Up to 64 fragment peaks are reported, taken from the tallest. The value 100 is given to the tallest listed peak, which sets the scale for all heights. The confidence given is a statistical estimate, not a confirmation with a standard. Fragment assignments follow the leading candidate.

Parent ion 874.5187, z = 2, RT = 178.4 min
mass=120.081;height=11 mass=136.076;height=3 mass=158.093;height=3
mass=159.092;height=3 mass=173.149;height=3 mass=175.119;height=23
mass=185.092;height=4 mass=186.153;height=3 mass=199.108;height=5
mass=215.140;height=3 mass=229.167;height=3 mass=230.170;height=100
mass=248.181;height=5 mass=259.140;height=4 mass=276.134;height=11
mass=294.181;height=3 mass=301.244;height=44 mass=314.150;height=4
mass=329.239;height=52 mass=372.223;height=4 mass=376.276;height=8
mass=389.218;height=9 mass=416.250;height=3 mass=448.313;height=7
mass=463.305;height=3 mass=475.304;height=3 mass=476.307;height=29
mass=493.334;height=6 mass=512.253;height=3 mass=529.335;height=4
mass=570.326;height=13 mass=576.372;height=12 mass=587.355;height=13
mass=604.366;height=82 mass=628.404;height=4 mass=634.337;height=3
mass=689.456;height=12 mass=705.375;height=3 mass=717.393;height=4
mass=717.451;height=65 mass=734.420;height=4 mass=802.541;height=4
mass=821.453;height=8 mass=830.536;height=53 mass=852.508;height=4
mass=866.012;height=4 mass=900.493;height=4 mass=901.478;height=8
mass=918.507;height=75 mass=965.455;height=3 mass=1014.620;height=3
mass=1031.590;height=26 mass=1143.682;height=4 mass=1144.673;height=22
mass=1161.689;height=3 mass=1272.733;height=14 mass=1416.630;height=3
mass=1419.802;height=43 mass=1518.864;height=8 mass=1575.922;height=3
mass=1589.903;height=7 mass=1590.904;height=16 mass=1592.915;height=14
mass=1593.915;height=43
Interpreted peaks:
y1+ +R: 175.119
y5+: 587.355
y6+ +F: 734.420
y7+ +S: 821.453
y8+ +P: 918.507
y9+ +L: 1031.590
y10+ +L: 1144.673
y11+ +Q: 1272.733
y12+ +F: 1419.802
b1+ +[TMT6plex]-V: 329.239
b2+ +F: 476.307
b3+ +Q: 604.366
b4+ +L: 717.451
b5+ +L: 830.536
b7+ +PS: 1014.620
b8+ +F: 1161.689
y1-NH3+: 158.093
y2-NH3+: 259.140
y3-NH3+: 372.223
y5-NH3+: 570.326
y6-NH3+: 717.393
y8-H2O+: 900.493
y8-NH3+: 901.478
b8-H2O+: 1143.682
a1+: 301.244
a2+: 448.313
a3+: 576.372
a4+: 689.456
a5+: 802.541
precursor-NH3++: 866.012
internal PS: 185.092
internal PT: 199.108
internal TL: 215.140
internal FQ: 276.134
internal FQL: 389.218
imm F: 120.081
intact tag: 230.170
Peptide: [TMT6plex]-VFQLLPSFPTLTR, confident, 99%
Molecular formula: C81[13C]4H135N18[15N]O20; Calculated monoisotopic mass: 1747.0235 Da; Matched intensity: 83%; Bonds covered: 9 of 12; Source protein: Kinase suppressor of Ras 1 (KSR1, Q8IVT5); Measured neutral mass: 1747.023 Da

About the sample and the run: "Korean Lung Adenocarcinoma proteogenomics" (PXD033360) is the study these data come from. This sample is of Homo sapiens origin. Sample conditions: material: lung tissue; clinical group: never-smoker lung adenocarcinoma without EGFR or ALK alteration; extract: tryptic peptides, high-pH reversed-phase fraction, global proteome; fraction: 12. Protease for the digest: trypsin. Acquisition: HCD on Q Exactive.